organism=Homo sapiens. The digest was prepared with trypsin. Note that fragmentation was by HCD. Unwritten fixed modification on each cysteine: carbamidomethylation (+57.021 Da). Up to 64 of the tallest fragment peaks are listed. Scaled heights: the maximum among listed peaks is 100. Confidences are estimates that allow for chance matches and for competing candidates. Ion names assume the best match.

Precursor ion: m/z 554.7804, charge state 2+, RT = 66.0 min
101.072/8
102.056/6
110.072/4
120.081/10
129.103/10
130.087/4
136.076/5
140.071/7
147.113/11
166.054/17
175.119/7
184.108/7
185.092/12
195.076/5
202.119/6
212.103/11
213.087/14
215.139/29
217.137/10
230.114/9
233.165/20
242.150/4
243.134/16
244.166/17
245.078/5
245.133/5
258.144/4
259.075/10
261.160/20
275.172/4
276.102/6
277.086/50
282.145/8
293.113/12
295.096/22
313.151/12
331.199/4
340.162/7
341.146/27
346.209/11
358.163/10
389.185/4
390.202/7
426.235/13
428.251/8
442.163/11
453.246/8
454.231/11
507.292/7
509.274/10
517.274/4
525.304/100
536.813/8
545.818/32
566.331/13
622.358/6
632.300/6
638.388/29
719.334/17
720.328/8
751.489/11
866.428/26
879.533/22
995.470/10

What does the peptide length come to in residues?
A total of 9 residues.

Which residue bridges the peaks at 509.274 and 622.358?
Difference 113.084, in line with leucine or isoleucine (L/I) (residue mass 113.084).

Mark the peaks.
a2: 215.139
y7: 866.428
b2: 243.134
y1: 147.113
y3: 346.209
y8: 995.470
y1-H2O: 129.103
b3: 358.163
y4: 509.274
imm(Q): 101.072
imm(E): 102.056
y5: 622.358
imm(Y): 136.076
y2: 275.172
y2-NH3: 258.144
y1-NH3: 130.087

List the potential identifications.
LEDELYAQK
Match confidence: 0.99

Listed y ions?
y1, y2, y3, y4, y5, y7 and y8.

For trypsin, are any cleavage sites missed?
None were missed.

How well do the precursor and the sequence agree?
Calc. m/z 554.7797, error +1.3 ppm.

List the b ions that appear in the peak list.
b2 and b3.